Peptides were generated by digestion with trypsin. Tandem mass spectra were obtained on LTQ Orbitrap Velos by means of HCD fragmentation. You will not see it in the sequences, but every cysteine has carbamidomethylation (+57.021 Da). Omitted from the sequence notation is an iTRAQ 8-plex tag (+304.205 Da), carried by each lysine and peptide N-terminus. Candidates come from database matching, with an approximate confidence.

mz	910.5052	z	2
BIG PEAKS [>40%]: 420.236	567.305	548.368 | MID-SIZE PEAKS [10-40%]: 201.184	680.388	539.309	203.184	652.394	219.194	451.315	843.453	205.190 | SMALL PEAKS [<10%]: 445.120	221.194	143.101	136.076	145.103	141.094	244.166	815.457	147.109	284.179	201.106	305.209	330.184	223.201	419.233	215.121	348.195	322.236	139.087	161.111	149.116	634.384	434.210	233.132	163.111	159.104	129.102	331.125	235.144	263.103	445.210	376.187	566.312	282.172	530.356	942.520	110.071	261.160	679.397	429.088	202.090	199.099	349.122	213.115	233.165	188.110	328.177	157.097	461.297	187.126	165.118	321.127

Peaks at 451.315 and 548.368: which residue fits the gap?
The residue mass of proline (P) is 97.053, which matches the gap of 97.053.

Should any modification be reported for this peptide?
No, nothing to report.

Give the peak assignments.
451.315	y1
548.368	y2
420.236	b1
567.305	b2
680.388	b3
843.453	b4
942.520	b5
530.356	y2-H2O
539.309	a2
652.394	a3
815.457	a4
233.165	internal-FI-CO
261.160	internal-FI
331.125	internal-SQD
136.076	immonium Y
305.209	intact tag

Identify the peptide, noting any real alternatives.
1) DFIYVSQDPK - 99%

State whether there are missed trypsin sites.
Missed cleavages: none.

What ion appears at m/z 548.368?
Peak at m/z 548.368, assigned y2: the last 2 residues (PK), charge 1+.

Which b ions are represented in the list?
b1, b2, b3, b4 and b5.

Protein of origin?
Trifunctional enzyme subunit beta, mitochondrial (Hadhb, Q60587, Rattus norvegicus), residues 340 to 349.